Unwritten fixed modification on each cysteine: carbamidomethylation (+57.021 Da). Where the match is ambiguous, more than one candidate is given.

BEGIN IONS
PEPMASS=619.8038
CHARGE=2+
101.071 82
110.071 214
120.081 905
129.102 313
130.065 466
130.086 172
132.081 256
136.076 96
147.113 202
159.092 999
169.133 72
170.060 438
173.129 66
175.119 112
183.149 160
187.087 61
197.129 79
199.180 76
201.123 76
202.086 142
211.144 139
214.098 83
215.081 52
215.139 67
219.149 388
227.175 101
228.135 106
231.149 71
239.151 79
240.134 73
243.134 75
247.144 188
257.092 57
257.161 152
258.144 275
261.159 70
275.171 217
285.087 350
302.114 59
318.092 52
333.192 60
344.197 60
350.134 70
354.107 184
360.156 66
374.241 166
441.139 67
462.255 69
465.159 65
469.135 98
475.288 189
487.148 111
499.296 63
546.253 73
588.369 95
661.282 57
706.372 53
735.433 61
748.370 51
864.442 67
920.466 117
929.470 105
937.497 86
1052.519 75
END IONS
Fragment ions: y1 147.113; y2 275.171; y3 374.241; y4 475.288; y5 588.369; y6 735.433; y8 937.497; y9 1052.519; b2 302.114; y1-H2O 129.102; y1-NH3 130.086; y2-H2O 257.161; y2-NH3 258.144; y8-NH3 920.466; DSD internal 318.092; SDF internal 350.134; DSDF internal 465.159; imm. Q 101.071; imm. F 120.081; imm. W 159.092
Proposed peptide: WDSDFLTVQK
Chance of being right: 99%
Mass error: -3.9 ppm | Intensity explained: 45% | Bond coverage: 8 of 9 | Protein's organism: Neurospora crassa | Neutral mass: 1237.593 Da

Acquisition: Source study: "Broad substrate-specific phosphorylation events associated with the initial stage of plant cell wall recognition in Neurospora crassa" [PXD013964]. The analysed material came from Neurospora crassa. Experimental condition: strain: FGSC 2489; genotype: wild type; medium: Vogel's salts, pre-grown on 2% sucrose; treatment: glucomannodextrins; dose: 2 mM; time: 2 minute. The sample was digested using trypsin. Acquisition was done on Q Exactive.